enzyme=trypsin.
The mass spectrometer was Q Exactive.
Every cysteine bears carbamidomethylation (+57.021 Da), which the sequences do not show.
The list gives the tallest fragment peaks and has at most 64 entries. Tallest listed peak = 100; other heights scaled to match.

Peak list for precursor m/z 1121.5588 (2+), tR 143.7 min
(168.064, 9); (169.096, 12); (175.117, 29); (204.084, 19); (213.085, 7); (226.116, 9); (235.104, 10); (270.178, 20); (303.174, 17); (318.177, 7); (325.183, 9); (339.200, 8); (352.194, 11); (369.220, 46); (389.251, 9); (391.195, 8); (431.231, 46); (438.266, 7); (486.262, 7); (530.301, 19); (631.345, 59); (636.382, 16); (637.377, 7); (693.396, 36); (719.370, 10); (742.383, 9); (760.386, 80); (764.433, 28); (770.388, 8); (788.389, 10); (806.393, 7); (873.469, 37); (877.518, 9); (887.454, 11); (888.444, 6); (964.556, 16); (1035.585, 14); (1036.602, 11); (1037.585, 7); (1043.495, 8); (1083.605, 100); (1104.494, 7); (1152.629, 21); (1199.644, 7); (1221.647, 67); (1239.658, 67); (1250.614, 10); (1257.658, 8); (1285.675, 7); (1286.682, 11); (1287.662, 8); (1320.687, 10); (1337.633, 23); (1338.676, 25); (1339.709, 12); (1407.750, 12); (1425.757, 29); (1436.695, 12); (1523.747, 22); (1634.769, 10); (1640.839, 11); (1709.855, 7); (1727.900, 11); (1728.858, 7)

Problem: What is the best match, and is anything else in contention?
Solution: VGIFSSQSVSS[+79.9663]PLLETVQQR
ID confidence: almost certain

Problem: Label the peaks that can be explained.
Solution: {"y1": 175.117, "y2": 303.174, "y3": 431.231, "y4": 530.301, "y5": 631.345, "y6": 760.386, "y7": 873.469, "y9": 1083.605, "y10": 1250.614, "y11": 1337.633, "y12": 1436.695, "y13": 1523.747, "y18^2": 1043.495, "b3": 270.178, "b7": 719.370, "b8": 806.393, "y6-H2O": 742.383, "y10-H3PO4": 1152.629, "y11-H3PO4": 1239.658, "y13-H3PO4": 1425.757, "y14-NH3": 1634.769, "y15-H3PO4": 1640.839, "b5-H2O": 486.262, "b8-H2O": 788.389, "b9-H2O": 887.454, "b9-NH3": 888.444, "int. FS": 235.104, "int. GIF": 318.177}

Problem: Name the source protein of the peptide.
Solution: Serine/arginine repetitive matrix 2 (Srrm2, A0A8I6A2Y2, Rattus norvegicus), residues 1352 to 1371.

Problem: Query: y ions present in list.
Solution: y1, y2, y3, y4, y5, y6, y7, y9, y10, y11, y12, y13 and y18.